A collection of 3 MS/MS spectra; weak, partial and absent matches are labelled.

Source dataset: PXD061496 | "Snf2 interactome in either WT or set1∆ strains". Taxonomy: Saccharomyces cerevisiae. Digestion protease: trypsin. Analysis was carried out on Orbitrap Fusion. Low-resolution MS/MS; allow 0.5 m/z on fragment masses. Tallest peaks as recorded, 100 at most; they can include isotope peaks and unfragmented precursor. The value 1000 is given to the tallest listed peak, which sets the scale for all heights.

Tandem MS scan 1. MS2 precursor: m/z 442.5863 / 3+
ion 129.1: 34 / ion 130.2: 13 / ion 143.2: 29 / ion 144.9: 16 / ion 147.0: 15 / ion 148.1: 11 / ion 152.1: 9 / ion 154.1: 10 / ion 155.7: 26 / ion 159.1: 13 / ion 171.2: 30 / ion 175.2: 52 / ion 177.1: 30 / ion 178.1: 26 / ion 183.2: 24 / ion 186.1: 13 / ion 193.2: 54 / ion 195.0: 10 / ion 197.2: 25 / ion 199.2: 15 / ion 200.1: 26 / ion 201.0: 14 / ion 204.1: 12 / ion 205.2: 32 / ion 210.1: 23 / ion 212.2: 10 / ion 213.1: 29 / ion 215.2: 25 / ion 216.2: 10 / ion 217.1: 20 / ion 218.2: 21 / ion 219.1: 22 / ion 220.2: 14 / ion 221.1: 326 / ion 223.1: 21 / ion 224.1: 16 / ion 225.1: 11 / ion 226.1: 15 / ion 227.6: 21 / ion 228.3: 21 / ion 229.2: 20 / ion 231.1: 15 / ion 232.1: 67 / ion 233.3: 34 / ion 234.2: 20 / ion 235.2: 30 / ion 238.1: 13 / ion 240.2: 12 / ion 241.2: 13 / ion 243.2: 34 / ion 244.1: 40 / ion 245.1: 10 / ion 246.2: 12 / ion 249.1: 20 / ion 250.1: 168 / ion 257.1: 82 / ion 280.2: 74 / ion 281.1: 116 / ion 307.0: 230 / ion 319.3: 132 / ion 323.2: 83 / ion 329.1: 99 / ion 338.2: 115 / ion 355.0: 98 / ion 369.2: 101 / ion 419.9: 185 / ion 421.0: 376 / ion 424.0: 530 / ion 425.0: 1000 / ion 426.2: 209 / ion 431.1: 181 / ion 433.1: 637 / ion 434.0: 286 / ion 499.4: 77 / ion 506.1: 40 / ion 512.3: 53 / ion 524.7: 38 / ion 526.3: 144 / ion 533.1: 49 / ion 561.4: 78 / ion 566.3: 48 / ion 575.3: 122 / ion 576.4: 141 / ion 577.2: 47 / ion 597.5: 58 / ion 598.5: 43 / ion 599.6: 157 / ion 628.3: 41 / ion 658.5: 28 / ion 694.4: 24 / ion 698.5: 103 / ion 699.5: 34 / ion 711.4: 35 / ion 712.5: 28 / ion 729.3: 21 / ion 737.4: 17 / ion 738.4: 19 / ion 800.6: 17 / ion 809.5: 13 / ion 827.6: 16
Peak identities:
175.2: y1 +R
338.2: y2 +Y
257.1: b2 +KK
250.1: b4(2+) +IQ
421.0: b7(2+) +DVQ
281.1: b7(3+)
307.0: b5(2+) or y4(2+)
ID: KKIQDVQFYR at M+1
Confidence: favoured, 75%

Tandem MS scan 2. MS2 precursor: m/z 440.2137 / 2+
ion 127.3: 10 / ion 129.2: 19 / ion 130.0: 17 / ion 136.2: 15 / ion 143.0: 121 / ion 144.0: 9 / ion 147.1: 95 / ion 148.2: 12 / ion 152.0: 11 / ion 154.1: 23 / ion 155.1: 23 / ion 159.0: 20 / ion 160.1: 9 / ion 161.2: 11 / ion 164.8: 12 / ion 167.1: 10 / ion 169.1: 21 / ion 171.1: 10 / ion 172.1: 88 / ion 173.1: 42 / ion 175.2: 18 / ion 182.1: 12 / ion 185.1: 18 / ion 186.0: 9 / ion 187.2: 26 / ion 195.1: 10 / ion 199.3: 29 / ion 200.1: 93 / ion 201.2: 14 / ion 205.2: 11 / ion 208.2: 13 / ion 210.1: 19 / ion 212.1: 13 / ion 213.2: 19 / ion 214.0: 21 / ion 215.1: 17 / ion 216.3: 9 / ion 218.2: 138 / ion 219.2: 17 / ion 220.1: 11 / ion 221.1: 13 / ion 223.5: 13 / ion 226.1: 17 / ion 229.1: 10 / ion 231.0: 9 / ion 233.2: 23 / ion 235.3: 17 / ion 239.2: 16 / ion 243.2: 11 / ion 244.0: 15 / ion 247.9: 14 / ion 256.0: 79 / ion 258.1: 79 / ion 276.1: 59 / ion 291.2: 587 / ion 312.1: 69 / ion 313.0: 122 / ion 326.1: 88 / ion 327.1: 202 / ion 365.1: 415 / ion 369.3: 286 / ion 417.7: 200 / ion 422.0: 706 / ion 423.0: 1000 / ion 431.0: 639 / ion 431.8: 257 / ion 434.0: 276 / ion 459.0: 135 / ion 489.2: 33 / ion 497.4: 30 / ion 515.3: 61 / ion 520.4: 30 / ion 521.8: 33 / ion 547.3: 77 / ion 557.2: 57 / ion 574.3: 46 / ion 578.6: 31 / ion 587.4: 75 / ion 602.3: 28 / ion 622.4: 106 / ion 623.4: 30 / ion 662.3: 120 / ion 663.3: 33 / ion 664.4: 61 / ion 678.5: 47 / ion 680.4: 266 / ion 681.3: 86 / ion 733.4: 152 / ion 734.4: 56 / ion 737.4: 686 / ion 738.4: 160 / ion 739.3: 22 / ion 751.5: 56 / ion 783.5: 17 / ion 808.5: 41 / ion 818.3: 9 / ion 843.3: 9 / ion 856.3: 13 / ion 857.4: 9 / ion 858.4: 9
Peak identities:
147.1: y1 +K
218.2: y2 +A
365.1: y3 +F
622.4: y5 +E[Carbamidomethyl]A
737.4: y6 +D
369.3: y6(2+)
808.5: y7 +A
143.0: b2 +AA
258.1: b3 +D
515.3: b5 +E[Carbamidomethyl]A
662.3: b6 +F
733.4: b7 +A
200.1: y2-H2O
431.0: prec-H2O(2+)
623.4: y5 isotope
663.3: b6 isotope
734.4: b7 isotope
738.4: y6 isotope
ID: AADE[Carbamidomethyl]AFAK
Confidence: favoured, 65%
Other possibilities: AAD[Carbamidomethyl]EAFAK (outside chance, 5%)
The doubt is over which residue is modified.

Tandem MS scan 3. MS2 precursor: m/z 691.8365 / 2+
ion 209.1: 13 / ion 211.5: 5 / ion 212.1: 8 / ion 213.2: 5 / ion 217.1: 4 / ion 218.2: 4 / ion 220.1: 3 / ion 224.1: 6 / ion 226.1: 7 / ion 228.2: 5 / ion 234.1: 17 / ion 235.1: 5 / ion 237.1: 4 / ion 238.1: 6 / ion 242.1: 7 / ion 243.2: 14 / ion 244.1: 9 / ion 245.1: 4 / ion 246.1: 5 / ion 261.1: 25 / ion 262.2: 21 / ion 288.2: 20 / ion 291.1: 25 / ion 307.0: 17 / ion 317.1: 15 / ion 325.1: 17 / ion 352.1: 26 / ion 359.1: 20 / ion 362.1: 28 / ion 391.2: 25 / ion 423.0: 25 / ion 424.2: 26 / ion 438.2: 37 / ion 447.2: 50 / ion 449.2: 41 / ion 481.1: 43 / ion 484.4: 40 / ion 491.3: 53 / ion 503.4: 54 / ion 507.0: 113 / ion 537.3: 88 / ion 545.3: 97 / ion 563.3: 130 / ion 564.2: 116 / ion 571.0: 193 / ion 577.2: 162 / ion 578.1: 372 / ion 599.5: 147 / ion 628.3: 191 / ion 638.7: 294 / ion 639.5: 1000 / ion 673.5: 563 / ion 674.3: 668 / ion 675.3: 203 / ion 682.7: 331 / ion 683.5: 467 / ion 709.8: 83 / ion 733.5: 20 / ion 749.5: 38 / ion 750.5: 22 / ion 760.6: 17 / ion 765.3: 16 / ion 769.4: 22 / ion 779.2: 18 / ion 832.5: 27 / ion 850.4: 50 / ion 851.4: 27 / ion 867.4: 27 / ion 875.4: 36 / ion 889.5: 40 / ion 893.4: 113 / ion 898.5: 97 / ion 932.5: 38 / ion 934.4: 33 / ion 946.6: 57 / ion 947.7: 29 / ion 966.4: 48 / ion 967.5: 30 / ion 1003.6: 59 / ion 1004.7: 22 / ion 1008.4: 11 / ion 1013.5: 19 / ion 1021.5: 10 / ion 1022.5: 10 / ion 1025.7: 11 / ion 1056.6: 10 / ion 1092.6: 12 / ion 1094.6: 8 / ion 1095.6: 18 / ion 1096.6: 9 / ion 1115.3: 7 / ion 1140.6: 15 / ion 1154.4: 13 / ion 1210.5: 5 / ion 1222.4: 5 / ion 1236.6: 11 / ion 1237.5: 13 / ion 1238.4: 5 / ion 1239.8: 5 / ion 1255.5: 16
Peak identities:
503.4: y4
889.5: y7 +E[Carbamidomethyl]AE
1003.6: y8 +N
571.0: y9(2+) +H
362.1: b3-H2O
682.7: prec-H2O(2+)
1004.7: y8 isotope
ID: EIHNE[Carbamidomethyl]AESQLR
Confidence: outside chance, 20%
Other possibilities: EIHNEAE[Carbamidomethyl]SQLR (outside chance, 15%)
The doubt is over which residue is modified.